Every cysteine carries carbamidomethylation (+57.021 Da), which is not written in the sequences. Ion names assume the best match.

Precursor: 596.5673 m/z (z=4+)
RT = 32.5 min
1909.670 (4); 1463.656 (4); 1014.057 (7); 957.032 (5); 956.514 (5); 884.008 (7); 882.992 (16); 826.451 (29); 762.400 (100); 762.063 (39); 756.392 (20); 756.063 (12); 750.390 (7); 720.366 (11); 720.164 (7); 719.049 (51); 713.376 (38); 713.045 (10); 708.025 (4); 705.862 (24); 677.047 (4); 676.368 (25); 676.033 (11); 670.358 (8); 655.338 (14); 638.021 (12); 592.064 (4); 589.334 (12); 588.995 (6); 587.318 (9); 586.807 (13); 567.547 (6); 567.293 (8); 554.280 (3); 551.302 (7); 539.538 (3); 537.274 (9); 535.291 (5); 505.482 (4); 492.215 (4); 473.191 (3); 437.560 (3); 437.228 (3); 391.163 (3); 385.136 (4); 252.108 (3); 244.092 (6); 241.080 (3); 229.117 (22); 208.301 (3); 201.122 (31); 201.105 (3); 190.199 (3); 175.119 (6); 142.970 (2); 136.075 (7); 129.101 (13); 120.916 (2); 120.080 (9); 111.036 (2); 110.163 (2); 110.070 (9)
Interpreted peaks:
imm. H: 110.07
imm. F: 120.08
y1: 175.12
a2: 201.12
b2: 229.12
EN internal: 244.09
y11+++: 437.23
y11+++ M+1: 437.56
y9++: 537.27
y18++++: 539.54
y14+++: 551.30
y10++: 586.81
y15+++: 589.00
y15+++ M+1: 589.33
precursor-H2O++++: 592.06
y16+++: 638.02
y11++: 655.34
y17+++: 676.03
y17+++ M+1: 676.37
y12++: 705.86
y18+++: 719.05
y19+++: 762.06
y13++: 762.40
y14++: 826.45
y15++: 882.99
Match: VEENFLKLTHVQRQEAAQSR (confidence 99%)
Modifications: none
Chemical formula: C102H167N33O33
Theoretical neutral mass: 2382.2404 Da
Bond coverage: 12 of 19
Residues the ladder does not order: Q12-S19

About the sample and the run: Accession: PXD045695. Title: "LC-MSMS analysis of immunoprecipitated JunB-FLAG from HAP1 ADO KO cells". Sample source (organism): Homo sapiens. The sample: strain: HAP1; material: cells; genotype: ADO knockout, transfected with JUNB-FLAG plasmid; health: chronic myelogenous leukemia derived cell line; treatment: non-targeting control siRNA; dose: 25 nM siRNA; medium: IMDM; extract: JUNB-FLAG immunoprecipitation (Flag-Trap), Arg-C digest. Setup: Orbitrap Eclipse, HCD.